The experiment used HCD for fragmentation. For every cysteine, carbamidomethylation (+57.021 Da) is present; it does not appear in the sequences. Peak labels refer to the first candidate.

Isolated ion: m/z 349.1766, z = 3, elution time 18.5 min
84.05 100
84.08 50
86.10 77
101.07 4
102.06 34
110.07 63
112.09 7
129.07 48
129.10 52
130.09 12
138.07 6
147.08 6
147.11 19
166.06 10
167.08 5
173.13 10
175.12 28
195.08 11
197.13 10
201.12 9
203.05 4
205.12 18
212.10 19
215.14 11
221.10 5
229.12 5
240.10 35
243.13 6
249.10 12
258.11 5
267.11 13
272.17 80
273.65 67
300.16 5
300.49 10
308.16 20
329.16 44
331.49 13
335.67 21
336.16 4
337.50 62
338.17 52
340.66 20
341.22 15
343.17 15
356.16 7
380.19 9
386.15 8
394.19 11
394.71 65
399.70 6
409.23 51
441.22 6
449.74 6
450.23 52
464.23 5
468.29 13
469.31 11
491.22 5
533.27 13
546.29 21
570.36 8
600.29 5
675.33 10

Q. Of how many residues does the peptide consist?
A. Number of residues: 8.

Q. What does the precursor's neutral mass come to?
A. 1044.508 Da; that is (m/z − 1.00728) times 3.

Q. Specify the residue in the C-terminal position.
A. Arginine (R)

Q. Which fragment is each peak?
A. y1 +R at 175.12, y2 +P at 272.17, y3 +H at 409.23, y3^2 at 205.12, y4 +H at 546.29, y4^2 at 273.65, y5 +E at 675.33, y5^2 at 338.17, y6^2 +I at 394.71, b2 +EQ at 258.11, y5-H2O^2 at 329.16, y7-H2O^2 at 449.74, y7-NH3^2 at 450.23, b2-H2O at 240.10, a1 at 102.06, parent-H2O^3 at 343.17, internal IE-CO at 215.14, internal IE at 243.13, internal EH-H2O at 249.10, internal EH at 267.11, internal IEH at 380.19, imm. E-H2O at 84.05, imm. L/I at 86.10, imm. Q at 101.07, imm. H at 110.07, imm. R-NH3 at 112.09

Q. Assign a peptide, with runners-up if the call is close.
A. EQIEHHPR, 90%

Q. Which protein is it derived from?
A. Kinesin-like protein KIF15 (KIF15, Q9NS87), residues 502 to 509.